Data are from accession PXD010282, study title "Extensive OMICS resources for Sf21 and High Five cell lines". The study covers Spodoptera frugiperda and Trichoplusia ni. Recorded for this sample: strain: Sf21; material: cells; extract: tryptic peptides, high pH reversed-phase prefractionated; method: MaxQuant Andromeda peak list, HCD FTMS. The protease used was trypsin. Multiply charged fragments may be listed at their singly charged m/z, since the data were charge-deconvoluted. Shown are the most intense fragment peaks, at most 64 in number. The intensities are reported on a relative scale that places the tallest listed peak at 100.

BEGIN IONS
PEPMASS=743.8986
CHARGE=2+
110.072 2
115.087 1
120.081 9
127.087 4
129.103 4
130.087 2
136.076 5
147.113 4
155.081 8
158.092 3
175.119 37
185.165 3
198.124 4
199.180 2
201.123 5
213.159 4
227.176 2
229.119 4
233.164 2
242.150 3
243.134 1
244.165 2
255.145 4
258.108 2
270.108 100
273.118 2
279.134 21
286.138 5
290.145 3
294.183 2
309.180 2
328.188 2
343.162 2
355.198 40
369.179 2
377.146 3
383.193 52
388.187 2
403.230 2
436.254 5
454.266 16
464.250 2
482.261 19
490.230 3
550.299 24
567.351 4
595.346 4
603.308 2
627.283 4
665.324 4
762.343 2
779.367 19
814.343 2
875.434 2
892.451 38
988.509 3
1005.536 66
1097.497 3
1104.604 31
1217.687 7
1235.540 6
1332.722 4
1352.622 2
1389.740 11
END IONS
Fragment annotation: 175.12 y1, 290.15 y2, 403.23 y3, 550.30 y4, 665.32 y5, 779.37 y6, 892.45 y7, 1005.54 y8, 1104.60 y9, 1217.69 y10, 1332.72 y11, 1389.74 y12, 155.08 b2, 270.11 b3, 383.19 b4, 482.26 b5, 595.35 b6, 158.09 y1-NH3, 273.12 y2-NH3, 762.34 y6-NH3, 988.51 y8-NH3, 464.25 b5-H2O, 127.09 a2, 355.20 a4, 454.27 a5, 567.35 a6, 185.17 int(LV-CO), 199.18 int(IL-CO), 201.12 int(DL-CO), 213.16 int(LV), 227.18 int(IL), 229.12 int(DL), 286.14 int(GDL), 328.19 int(DLV), 343.16 int(LND), 377.15 int(NDF), 490.23 int(LNDF), 120.08 Imm-F
Shortlist:
* PGDLVILNDFIDR - 0.99
Elemental formula: C67H107N17O21
Monoisotopic mass: 1485.7827 Da
Precursor error: -0.1 ppm
Bond coverage: 12 of 12
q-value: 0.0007
Neutral mass: 1485.783 Da
Order taken from the database: none